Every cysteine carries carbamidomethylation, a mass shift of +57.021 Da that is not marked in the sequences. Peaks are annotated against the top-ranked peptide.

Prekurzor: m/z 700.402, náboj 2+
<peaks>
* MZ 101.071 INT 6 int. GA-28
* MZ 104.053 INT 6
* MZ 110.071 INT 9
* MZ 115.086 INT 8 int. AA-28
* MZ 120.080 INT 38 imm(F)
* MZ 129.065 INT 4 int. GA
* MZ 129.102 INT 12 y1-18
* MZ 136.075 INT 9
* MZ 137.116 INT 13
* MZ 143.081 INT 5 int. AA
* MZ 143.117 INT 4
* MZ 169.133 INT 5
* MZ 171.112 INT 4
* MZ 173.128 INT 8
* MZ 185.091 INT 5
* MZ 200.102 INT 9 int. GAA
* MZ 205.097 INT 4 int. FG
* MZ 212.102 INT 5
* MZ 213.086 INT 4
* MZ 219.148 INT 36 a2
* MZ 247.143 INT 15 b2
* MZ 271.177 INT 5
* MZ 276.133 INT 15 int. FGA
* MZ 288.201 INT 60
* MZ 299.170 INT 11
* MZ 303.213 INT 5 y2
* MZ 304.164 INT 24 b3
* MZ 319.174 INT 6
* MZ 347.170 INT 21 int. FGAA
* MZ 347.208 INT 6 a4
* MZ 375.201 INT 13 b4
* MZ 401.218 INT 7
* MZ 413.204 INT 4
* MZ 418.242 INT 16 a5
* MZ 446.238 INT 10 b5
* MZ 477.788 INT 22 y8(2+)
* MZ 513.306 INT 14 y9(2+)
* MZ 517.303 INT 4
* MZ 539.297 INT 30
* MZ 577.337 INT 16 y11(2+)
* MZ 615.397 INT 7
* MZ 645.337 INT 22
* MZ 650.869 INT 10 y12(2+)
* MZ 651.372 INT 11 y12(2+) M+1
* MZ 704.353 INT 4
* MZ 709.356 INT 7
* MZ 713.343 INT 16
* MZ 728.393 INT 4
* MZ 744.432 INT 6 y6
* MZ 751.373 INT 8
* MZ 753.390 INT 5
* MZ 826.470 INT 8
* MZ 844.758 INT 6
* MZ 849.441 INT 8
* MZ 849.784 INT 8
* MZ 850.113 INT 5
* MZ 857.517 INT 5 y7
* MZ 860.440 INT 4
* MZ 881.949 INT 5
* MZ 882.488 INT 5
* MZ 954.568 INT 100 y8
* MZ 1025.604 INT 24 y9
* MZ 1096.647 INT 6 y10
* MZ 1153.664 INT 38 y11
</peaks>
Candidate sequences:
- VFGAAPLENVVRK (prob. 99%)
Elemental formula: C64H106N18O17
Bond coverage: 8 of 12
Taxon: Homo sapiens
Order taken from the database: E8-V11, R12-K13

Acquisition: This one is from Homo sapiens. Experimental condition: extract: whole proteome; method: triplex SILAC (light/medium/heavy), basic reversed-phase fractionation, Q Exactive; silac mix: light lenalidomide 1 uM, medium lenalidomide 10 uM, heavy DMSO; fraction: 17. Digestion protease: trypsin. The method of fragmentation was HCD.